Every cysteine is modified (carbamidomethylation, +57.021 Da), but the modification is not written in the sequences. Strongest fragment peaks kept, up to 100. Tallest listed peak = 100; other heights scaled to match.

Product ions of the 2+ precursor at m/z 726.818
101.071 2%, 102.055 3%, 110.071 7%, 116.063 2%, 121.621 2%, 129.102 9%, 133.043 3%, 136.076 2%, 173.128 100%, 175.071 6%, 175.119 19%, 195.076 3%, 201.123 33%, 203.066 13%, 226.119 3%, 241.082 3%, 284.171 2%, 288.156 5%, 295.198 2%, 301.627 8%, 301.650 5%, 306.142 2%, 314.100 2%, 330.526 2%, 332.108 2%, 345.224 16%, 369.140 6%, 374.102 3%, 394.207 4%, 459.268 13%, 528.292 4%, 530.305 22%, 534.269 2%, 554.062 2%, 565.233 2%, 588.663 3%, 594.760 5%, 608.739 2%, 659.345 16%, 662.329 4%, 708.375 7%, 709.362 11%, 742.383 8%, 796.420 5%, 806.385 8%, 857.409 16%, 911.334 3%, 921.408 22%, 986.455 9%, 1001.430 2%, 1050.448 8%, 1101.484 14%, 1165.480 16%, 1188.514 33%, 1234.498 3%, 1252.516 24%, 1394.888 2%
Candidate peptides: {"SLSDEDM[+15.9949]EANGIR": 0.99}
Modifications: oxidation on M7
Chemical formula: C56H93N17O26S
Share of listed intensity explained: 76%
Bonds covered: 10 of 12
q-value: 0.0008
Source protein: Sushi domain-containing protein (XELAEV_18040625mg, A0A974C9T9)
Residues: 25-37
Measured neutral mass: 1451.621 Da
Termini: one end was not made by the enzyme
Order not fixed by the main ion series: S1-L2, G11-I12
Annotated peaks: 175.119: y1 | 345.224: y3 | 459.268: y4 | 530.305: y5 | 659.345: y6 | 806.385: y7 | 921.408: y8 | 1050.448: y9 | 1165.480: y10 | 1252.516: y11 | 201.123: b2 | 288.156: b3 | 742.383: y7-CH4SO | 857.409: y8-CH4SO | 986.455: y9-CH4SO | 1101.484: y10-CH4SO | 1188.514: y11-CH4SO | 1234.498: y11-H2O | 173.128: a2 | 175.071: internal SD-CO | 203.066: internal SD | 314.100: internal SDE-H2O | 332.108: internal SDE | 102.055: imm(E)

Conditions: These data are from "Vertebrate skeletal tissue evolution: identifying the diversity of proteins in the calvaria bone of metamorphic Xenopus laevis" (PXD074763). Origin (species): Xenopus laevis. Sample details: material: calvaria bone (frontoparietal); time: stage NF60 (metamorphic tadpole). Peptides were generated by digestion with trypsin. MS/MS acquired on Q Exactive HF-X. Note that fragments of known charge are reported as if singly charged.